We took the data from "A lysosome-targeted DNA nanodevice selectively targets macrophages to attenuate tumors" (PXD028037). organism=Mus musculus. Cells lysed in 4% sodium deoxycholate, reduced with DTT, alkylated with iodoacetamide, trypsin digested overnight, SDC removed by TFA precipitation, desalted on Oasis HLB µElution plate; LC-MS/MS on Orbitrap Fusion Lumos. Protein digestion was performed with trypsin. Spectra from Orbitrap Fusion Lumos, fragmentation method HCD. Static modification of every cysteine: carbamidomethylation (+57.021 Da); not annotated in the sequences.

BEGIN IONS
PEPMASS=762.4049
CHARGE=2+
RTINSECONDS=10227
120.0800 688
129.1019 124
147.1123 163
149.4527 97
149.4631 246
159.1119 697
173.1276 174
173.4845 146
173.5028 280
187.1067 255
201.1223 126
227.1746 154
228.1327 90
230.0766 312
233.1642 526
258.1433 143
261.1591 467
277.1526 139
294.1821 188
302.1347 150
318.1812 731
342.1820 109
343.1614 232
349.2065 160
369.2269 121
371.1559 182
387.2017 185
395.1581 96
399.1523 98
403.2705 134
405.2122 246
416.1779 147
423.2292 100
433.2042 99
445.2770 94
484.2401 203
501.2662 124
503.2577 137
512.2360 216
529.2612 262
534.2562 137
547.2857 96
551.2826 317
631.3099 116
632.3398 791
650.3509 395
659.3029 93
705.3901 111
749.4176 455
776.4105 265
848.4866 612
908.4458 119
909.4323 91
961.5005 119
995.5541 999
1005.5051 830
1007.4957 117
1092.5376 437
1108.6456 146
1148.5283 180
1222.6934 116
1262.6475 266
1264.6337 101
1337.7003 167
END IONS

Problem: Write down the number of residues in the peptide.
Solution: Peptide length = 13 residues.

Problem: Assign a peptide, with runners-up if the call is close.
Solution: SVDNLFVVVQEFK
Reliability: good

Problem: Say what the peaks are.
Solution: 120.0800 [F immonium], 129.1019 [y1-H2O], 147.1123 [y1], 159.1119 [a2], 187.1067 [b2], 228.1327 [int NL], 230.0766 [int DN], 233.1642 [int LF-CO], 261.1591 [int LF], 277.1526 [y2-NH3], 294.1821 [y2], 302.1347 [b3], 343.1614 [int DNL], 399.1523 [b4-NH3], 405.2122 [y3-H2O], 416.1779 [b4], 423.2292 [y3], 501.2662 [a5], 512.2360 [b5-NH3], 529.2612 [b5], 534.2562 [y4-NH3], 551.2826 [y4], 632.3398 [y5-H2O], 650.3509 [y5], 659.3029 [b6-NH3], 749.4176 [y6], 848.4866 [y7], 995.5541 [y8], 1108.6456 [y9], 1222.6934 [y10], 1337.7003 [y11]